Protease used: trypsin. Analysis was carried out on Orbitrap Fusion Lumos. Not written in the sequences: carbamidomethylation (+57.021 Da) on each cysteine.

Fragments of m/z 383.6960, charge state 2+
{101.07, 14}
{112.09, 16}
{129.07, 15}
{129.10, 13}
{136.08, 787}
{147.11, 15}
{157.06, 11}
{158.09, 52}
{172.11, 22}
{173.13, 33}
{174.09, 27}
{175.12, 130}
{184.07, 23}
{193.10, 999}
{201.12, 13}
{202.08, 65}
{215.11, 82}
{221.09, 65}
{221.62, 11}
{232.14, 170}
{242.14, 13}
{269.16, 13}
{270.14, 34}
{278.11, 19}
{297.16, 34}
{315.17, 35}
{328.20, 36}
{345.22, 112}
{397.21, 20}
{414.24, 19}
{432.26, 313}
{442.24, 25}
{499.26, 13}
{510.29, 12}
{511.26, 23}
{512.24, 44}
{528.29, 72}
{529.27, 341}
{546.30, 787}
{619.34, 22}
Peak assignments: y1 = 175.12 | y2 = 232.14 | y3 = 345.22 | y4 = 432.26 | y5 = 546.30 | b2 = 221.09 | y1-NH3 = 158.09 | y2-NH3 = 215.11 | y3-NH3 = 328.20 | y4-H2O = 414.24 | y5-H2O = 528.29 | y5-NH3 = 529.27 | a2 = 193.10 | int. SI-CO = 173.13 | int. NS-CO = 174.09 | int. NS-H2O = 184.07 | int. SI = 201.12 | int. NS = 202.08 | int. YN = 278.11 | int. NSI-H2O = 297.16 | int. NSI = 315.17 | Imm-R-NH3 = 112.09 | Imm-Y = 136.08
First choice: GYNSIGR [high]
PTMs: none
Formula: C32H51N11O11
Explained intensity: 93%
Backbone bonds with an ion: 5 of 6
Observed mass: 765.377 Da
Stretches of unproven order: G1-Y2